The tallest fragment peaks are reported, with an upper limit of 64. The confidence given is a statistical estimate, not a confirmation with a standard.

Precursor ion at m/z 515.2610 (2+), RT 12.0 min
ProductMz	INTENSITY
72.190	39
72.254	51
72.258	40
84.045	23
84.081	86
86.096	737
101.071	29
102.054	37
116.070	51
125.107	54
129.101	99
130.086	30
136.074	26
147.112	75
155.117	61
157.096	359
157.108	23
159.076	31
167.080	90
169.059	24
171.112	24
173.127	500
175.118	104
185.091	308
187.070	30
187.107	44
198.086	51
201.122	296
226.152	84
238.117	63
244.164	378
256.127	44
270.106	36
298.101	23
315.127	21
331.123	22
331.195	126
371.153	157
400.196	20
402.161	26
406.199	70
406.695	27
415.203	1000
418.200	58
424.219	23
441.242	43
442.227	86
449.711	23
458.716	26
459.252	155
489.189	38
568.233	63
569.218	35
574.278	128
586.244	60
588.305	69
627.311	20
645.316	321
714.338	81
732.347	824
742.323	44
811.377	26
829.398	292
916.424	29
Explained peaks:
mz,ion
147.112,y1
244.164,y2
331.195,y3
459.252,y4
574.278,y5
645.316,y6
732.347,y7
829.398,y8
415.203,y8^2
916.424,y9
458.716,y9^2
201.122,b2
129.101,y1-H2O
130.086,y1-NH3
226.152,y2-H2O
441.242,y4-H2O
442.227,y4-NH3
627.311,y6-H2O
714.338,y7-H2O
406.199,y8-H2O^2
449.711,y9-H2O^2
173.127,a2
157.096,int SP-CO
159.076,int SA
167.080,int SP-H2O
185.091,int SP
187.070,int AD
238.117,int PSA-H2O
256.127,int PSA
315.127,int ADQ
331.123,int DQS
371.153,int PSAD
402.161,int SADQ
586.244,int PSADQS
84.045,immonium Q-NH3
84.081,immonium K-NH3
86.096,immonium L/I
101.071,immonium Q
Rank 1: LSPSADQSPK (prob. 99%)
Elemental formula: C43H72N12O17 | Calculated mass: 1028.5138 Da | Precursor error: -6.2 ppm | Intensity explained: 86% | Backbone bonds with an ion: 9 of 9 | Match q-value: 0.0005 | Taxon: Nitrospira moscoviensis | Neutral mass: 1028.507 Da | Residues whose order the peaks leave open: none

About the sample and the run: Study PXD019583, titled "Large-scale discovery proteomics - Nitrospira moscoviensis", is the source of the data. Sample: Nitrospira moscoviensis. Enzyme used for proteolysis: trypsin. The experiment used Q Exactive as its mass spectrometer.